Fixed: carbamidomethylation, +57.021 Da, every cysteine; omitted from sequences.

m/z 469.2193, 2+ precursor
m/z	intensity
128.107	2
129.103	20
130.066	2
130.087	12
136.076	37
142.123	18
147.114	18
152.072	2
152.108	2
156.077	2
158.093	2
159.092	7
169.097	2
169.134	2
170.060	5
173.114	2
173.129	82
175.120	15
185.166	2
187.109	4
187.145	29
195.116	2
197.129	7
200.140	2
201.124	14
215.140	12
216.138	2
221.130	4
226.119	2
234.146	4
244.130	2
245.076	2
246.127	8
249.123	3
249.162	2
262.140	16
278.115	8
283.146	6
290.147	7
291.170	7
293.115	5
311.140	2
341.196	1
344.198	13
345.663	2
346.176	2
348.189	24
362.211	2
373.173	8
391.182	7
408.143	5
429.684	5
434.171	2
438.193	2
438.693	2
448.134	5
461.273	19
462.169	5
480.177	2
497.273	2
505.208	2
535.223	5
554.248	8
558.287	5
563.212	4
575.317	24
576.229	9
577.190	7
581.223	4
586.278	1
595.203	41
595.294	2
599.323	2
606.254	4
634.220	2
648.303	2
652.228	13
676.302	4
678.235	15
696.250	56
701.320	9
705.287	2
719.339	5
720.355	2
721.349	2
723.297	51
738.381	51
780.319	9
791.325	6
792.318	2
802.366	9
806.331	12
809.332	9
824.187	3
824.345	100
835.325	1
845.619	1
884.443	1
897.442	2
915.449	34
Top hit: ITFYEDK, carrying a sodium ion in place of a proton (+21.982 Da) at an undetermined site
Match confidence: probable
From protein: Gamma-crystallin S (CRYGS, P22914)
Observed mass: 936.424 Da
Peak labels: 147.11 y1; 262.14 y2; 576.23 y4; 723.30 y5; 824.35 y6; 215.14 b2; 362.21 b3; 676.30 b5; 791.33 b6; 129.10 y1-H2O; 130.09 y1-NH3; 244.13 y2-H2O; 705.29 y5-H2O; 806.33 y6-H2O; 197.13 b2-H2O; 344.20 b3-H2O; 187.15 a2; 648.30 a5; 462.17 internal-FYE[+21.9819]; 563.21 internal-TFYE[+21.9819]; 577.19 internal-FYE[+21.9819]D; 136.08 Y immonium

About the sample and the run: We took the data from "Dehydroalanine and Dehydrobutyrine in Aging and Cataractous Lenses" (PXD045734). Source organism: Homo sapiens. Recorded for this sample: material: lens fiber cells; extract: urea-insoluble fraction. Digestion enzyme: trypsin. Acquisition details: instrument Q Exactive, fragmentation HCD.